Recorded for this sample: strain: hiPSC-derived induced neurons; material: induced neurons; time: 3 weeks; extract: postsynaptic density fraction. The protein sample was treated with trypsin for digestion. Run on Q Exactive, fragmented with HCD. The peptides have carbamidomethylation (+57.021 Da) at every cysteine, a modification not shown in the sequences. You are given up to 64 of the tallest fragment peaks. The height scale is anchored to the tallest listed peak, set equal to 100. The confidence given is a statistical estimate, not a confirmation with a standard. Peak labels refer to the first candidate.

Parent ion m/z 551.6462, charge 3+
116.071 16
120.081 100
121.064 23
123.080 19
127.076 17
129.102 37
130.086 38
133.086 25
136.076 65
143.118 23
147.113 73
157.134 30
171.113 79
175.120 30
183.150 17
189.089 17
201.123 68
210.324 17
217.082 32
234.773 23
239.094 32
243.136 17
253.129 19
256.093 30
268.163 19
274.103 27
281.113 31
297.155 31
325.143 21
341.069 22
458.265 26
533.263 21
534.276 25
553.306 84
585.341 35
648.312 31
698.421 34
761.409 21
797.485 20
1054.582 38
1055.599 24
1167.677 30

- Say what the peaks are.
  147.113 y1 | 585.341 y5 | 698.421 y6 | 797.485 y7 | 1054.582 y9 | 1167.677 y10 | 171.113 b2 | 129.102 y1-H2O | 130.086 y1-NH3 | 143.118 a2 | 256.093 int. GSE-H2O | 274.103 int. GSE

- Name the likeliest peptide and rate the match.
  1) LGSEVLEQVLHTLSK	99%

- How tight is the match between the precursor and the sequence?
  That is an error of +1.4 ppm, since the calculated m/z is 551.6454.

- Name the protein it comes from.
  Capping protein, Arp2/3 and myosin-I linker protein 3 (CARMIL3, Q8ND23, Homo sapiens), residues 227 to 241; it is shared, with other genes numbering 1.

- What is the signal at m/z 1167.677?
  The peak at m/z 1167.677 is assigned to y10, which represents the last 10 residues (LEQVLHTLSK), charge 1+.

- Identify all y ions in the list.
  y1, y5, y6, y7, y9 and y10.